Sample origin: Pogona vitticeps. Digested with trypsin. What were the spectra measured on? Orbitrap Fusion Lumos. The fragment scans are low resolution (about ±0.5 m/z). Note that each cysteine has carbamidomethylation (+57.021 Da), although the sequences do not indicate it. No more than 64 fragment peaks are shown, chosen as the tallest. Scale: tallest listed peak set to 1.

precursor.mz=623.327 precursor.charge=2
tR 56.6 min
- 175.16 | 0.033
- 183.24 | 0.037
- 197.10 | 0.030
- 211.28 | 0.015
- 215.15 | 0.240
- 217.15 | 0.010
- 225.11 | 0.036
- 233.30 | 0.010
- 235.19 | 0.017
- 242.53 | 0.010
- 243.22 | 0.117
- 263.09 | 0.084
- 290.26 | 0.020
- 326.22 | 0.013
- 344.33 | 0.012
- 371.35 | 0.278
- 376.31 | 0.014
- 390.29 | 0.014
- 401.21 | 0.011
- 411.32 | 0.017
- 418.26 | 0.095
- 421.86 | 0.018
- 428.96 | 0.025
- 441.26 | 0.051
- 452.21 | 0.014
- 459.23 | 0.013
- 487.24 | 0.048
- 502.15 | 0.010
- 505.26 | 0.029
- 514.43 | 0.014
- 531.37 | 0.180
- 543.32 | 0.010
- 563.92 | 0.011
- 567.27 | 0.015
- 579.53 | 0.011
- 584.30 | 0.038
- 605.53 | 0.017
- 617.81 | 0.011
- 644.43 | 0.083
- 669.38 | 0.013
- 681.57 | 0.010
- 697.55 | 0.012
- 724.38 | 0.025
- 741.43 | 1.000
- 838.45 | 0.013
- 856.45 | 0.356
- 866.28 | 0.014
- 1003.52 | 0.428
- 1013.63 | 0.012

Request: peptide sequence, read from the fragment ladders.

The precursor at m/z 623.327, charge 2+, has a neutral mass of 1244.639 Da.

y ions read from the C-terminal end; the starting point is water plus a proton (19.018):
y1 175.16: +156.14 = R
y2 290.26: +115.10 = D
y3 418.26: +128.00 = K/Q
y4 531.37: +113.11 = L/I
y5 644.43: +113.06 = L/I
y6 741.43: +97.00 = P
y7 856.45: +115.02 = D
y8 1003.52: +147.07 = F
Beyond the last y ion, up to the whole peptide (MH+): 242.13 = a gap consistent with E + L/I, or K/Q + N

Starting from a proton (1.007), the b series reads from the N-terminus:
b2 243.22: +242.21 = a gap consistent with E + L/I, or K/Q + N
b4 505.26: +262.04 = a gap consistent with D + F, or D + M(+15.99), or M + M, or V + Y

That gives [gap 242.21]FDPLL(K/Q)DR; these steps do not settle the rest. Mass does not tell L from I, so L stands for either.

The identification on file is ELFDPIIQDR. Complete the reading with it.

The gap of 242.21 is EL, calculated 242.127.
Whole peptide: calculated 1244.640 Da, measured 1244.639.

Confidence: near certain
Ions assigned:
175.16	y1
290.26	y2
418.26	y3
531.37	y4
644.43	y5
741.43	y6
371.35	y6(2+)
856.45	y7
428.96	y7(2+)
1003.52	y8
243.22	b2
505.26	b4
724.38	y6-17
225.11	b2-18
487.24	b4-18
584.30	b5-18
215.15	a2